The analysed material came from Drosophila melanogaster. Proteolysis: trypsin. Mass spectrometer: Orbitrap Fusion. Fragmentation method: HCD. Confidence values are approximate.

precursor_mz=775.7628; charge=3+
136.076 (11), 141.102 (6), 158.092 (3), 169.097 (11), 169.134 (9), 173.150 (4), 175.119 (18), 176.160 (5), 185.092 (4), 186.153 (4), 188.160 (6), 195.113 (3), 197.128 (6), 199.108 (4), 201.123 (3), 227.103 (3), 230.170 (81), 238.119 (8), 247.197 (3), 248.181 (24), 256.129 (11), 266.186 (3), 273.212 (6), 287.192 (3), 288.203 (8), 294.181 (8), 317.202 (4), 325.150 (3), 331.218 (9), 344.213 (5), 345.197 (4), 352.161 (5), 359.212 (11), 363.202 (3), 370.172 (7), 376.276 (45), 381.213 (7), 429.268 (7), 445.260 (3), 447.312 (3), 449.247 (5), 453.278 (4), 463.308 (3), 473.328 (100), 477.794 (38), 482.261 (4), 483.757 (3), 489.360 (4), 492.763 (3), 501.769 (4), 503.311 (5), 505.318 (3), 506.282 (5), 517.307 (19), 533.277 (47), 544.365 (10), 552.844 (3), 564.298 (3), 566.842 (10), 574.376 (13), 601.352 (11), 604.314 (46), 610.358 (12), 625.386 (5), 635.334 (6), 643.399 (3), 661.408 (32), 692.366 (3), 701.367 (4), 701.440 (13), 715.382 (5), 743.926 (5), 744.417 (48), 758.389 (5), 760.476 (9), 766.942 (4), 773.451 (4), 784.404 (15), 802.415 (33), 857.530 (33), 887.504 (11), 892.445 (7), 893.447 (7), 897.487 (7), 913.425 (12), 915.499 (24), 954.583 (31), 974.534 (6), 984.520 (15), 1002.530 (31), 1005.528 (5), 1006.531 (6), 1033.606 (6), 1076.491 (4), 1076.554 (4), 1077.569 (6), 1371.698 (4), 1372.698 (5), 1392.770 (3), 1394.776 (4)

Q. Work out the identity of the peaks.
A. {"473.33": "y2", "230.17": "tag ion", "533.28": "b3", "604.31": "b4", "376.28": "y1", "477.79": "y7 2+", "857.53": "y6", "802.42": "b6", "661.41": "y4", "1002.53": "b8", "954.58": "y7", "915.50": "b7", "784.40": "b6-H2O", "984.52": "b8-H2O", "574.38": "y3", "169.10": "internal AP", "256.13": "internal SPA", "887.50": "a7", "169.13": "internal PV-CO", "760.48": "y5", "238.12": "internal SPA-H2O", "294.18": "internal PPV", "429.27": "y6 2+", "897.49": "b7-H2O", "381.21": "internal PPVS", "370.17": "internal PASN", "197.13": "internal PV", "141.10": "internal AP-CO", "974.53": "a8", "1372.70": "b12 isotope", "317.20": "b1", "185.09": "internal SP", "701.37": "b5", "1371.70": "b12", "482.26": "internal PPVST", "199.11": "internal PT", "195.11": "internal PP", "201.12": "internal LS", "1392.77": "y12-H2O", "643.40": "y4-H2O"}

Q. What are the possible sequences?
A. (+229.16)-STDAPTLSPASNPPVSTPK(+229.16), 99%

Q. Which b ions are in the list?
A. b1, b3, b4, b5, b6, b7, b8 and b12.

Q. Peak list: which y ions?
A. y1, y2, y3, y4, y5, y6 and y7.

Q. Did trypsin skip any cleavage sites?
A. Missed sites: 0.

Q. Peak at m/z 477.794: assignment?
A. The peak at m/z 477.794 is assigned to y7 2+, which represents the last 7 residues (PPVSTPK), charge 2+.